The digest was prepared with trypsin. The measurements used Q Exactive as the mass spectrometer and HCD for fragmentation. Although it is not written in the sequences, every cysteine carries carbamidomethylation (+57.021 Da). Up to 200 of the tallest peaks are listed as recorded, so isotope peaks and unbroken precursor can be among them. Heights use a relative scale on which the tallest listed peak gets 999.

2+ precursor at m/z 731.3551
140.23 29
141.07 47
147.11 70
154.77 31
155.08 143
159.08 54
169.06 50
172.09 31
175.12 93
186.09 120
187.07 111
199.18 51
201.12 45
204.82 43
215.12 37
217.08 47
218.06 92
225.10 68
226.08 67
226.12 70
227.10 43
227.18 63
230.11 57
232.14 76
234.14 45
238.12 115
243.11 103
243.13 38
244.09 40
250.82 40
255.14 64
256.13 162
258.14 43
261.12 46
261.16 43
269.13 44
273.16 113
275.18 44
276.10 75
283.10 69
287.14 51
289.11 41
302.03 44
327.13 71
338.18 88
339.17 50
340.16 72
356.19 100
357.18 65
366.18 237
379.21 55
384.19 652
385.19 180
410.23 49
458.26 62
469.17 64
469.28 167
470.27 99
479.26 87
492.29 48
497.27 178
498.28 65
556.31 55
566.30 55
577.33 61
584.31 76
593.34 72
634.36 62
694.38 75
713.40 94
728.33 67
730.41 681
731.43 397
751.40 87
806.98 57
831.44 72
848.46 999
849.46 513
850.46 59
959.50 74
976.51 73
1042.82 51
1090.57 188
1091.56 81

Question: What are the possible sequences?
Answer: ADGQNQPGTTIFGR (prob. 99%)

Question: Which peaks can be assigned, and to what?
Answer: 159.08 a2, 169.06 b2-H2O, 175.12 y1, 187.07 b2, 215.12 y2-NH3, 226.08 b3-H2O, 232.14 y2, 238.12 internal PGT-H2O, 244.09 b3, 256.13 internal PGT, 340.16 internal NQP, 357.18 internal PGTT, 379.21 y3, 384.19 internal QPGT, 385.19 internal QPGT 13C, 492.29 y4, 593.34 y5, 694.38 y6, 831.44 y8-NH3, 848.46 y8, 849.46 y8 13C, 850.46 y8 13C2, 959.50 y9-NH3, 976.51 y9, 1090.57 y10

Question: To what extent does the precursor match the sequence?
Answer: Expected m/z 731.3577; deviation -3.5 ppm.

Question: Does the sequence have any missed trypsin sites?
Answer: None present.

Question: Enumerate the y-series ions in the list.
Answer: y1, y2, y3, y4, y5, y6, y8, y9 and y10.

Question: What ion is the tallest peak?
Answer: The ion y8 accounts for m/z 848.46: the last 8 residues (PGTTIFGR), charge 1+.